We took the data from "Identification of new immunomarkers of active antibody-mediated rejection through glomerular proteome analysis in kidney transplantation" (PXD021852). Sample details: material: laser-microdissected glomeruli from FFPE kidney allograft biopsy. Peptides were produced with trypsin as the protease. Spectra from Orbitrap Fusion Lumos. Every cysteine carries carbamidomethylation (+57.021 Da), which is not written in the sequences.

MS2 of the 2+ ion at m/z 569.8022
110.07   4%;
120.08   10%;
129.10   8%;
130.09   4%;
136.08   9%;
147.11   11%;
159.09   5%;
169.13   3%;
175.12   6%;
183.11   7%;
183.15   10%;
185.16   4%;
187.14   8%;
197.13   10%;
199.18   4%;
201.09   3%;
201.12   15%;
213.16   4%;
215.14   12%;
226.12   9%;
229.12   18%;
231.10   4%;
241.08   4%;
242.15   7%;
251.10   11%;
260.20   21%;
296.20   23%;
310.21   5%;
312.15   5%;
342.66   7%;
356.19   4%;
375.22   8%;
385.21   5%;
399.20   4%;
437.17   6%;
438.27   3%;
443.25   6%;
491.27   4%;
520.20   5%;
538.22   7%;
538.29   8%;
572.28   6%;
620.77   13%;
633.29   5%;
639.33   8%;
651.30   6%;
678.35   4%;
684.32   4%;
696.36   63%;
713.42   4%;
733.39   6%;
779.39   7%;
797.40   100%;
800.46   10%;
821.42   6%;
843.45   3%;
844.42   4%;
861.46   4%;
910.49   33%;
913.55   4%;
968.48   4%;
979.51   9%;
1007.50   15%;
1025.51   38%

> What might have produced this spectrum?
LS[+27.9949]ITGTYDLK [probable]

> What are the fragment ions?
129.10,y1-H2O+
130.09,y1-NH3+
136.08,imm. Y
147.11,y1+
187.14,internal IT-CO
197.13,internal IT-H2O
201.12,a2+
215.14,internal IT
229.12,b2+
260.20,y2+
375.22,y3+
399.20,y7++
437.17,internal GTYD
443.25,b4+
538.29,y4+
639.33,y5+
678.35,y6-H2O+
696.36,y6+
779.39,y7-H2O+
797.40,y7+
910.49,y8+
1007.50,y9-H2O+
1025.51,y9+

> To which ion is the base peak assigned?
The identity of the m/z 797.40 peak is y7+: the last 7 residues (TGTYDLK), charge 1+.